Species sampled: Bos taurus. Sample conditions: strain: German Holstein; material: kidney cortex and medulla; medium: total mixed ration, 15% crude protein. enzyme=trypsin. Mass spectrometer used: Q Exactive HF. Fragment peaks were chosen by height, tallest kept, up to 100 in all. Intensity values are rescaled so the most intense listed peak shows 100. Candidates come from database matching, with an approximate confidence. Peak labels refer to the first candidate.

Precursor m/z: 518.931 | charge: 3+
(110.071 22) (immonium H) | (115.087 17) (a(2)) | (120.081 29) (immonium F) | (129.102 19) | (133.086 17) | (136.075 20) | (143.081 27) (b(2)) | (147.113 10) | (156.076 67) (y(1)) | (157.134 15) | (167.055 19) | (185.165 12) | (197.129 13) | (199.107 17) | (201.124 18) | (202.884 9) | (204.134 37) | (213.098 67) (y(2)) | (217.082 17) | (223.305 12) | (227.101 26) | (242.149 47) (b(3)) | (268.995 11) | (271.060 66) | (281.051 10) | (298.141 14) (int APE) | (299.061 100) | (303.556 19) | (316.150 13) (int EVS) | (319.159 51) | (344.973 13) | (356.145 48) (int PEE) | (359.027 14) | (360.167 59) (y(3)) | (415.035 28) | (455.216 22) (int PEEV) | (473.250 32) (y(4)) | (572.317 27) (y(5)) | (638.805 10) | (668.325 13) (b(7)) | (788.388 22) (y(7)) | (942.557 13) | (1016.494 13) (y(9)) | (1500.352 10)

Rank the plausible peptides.
AAVAPEEVSEVIFGH (confidence 99%)

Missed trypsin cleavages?
There are none.

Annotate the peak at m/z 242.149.
At m/z 242.149: b(3), corresponding to the first 3 residues (AAV), charge 1+.